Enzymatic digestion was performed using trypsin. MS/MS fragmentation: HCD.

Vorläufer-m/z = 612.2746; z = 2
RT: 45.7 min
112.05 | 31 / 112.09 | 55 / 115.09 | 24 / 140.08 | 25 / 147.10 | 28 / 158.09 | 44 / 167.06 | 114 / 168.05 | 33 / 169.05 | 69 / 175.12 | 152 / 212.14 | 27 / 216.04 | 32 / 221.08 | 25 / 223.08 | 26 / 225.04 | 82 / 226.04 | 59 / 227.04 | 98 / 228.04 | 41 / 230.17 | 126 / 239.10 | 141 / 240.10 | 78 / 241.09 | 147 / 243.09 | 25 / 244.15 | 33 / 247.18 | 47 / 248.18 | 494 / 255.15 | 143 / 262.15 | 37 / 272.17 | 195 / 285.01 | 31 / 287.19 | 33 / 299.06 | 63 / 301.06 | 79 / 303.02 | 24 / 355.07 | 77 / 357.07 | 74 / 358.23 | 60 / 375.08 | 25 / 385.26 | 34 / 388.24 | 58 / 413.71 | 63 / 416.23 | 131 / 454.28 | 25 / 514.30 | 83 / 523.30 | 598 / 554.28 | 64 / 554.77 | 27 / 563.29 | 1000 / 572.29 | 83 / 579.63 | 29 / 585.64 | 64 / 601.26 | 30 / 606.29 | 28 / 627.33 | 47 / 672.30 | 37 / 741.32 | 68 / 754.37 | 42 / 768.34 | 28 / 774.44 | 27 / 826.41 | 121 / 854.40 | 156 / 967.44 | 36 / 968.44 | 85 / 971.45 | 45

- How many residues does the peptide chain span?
  Its length is 7 residues.

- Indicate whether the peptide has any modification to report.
  Yes, it has a TMT 6/10/11-plex tag on the N-terminus, phosphorylation on Y2 and phosphorylation on S4.

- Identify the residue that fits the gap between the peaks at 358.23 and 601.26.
  Gap of 243.03 observed, consistent with residue mass 243.03 for tyrosine (Y) with phosphorylation.

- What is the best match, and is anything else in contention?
  [TMT6plex]-QY[Phospho]AS[Phospho]LPR
Estimated confidence: confident
Could also be: none

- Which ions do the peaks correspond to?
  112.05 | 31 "?" / 112.09 | 55 "imm R-NH3" / 115.09 | 24 "?" / 140.08 | 25 "?" / 147.10 | 28 "?" / 158.09 | 44 "y1-NH3" / 167.06 | 114 "?" / 168.05 | 33 "?" / 169.05 | 69 "?" / 175.12 | 152 "y1" / 212.14 | 27 "?" / 216.04 | 32 "imm Y(ph)" / 221.08 | 25 "?" / 223.08 | 26 "?" / 225.04 | 82 "?" / 226.04 | 59 "?" / 227.04 | 98 "?" / 228.04 | 41 "?" / 230.17 | 126 "cleaved tag" / 239.10 | 141 "?" / 240.10 | 78 "?" / 241.09 | 147 "?" / 243.09 | 25 "?" / 244.15 | 33 "?" / 247.18 | 47 "?" / 248.18 | 494 "?" / 255.15 | 143 "y2-NH3" / 262.15 | 37 "?" / 272.17 | 195 "y2" / 285.01 | 31 "?" / 287.19 | 33 "?" / 299.06 | 63 "?" / 301.06 | 79 "?" / 303.02 | 24 "?" / 355.07 | 77 "?" / 357.07 | 74 "?" / 358.23 | 60 "b1" / 375.08 | 25 "?" / 385.26 | 34 "y3" / 388.24 | 58 "?" / 413.71 | 63 "?" / 416.23 | 131 "?" / 454.28 | 25 "y4-H3PO4" / 514.30 | 83 "?" / 523.30 | 598 "?" / 554.28 | 64 "?" / 554.77 | 27 "?" / 563.29 | 1000 "precursor-H3PO4++" / 572.29 | 83 "?" / 579.63 | 29 "?" / 585.64 | 64 "?" / 601.26 | 30 "b2" / 606.29 | 28 "?" / 627.33 | 47 "?" / 672.30 | 37 "b3" / 741.32 | 68 "b4-H3PO4" / 754.37 | 42 "?" / 768.34 | 28 "y6-H3PO4" / 774.44 | 27 "?" / 826.41 | 121 "?" / 854.40 | 156 "b5-H3PO4" / 967.44 | 36 "?" / 968.44 | 85 "?" / 971.45 | 45 "?"

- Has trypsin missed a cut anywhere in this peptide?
  Zero.

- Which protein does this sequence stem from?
  Partitioning defective 3 homolog B (PARD3B, Q8TEW8), residues 1081 to 1087.

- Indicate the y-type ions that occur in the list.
  y1, y2 and y3.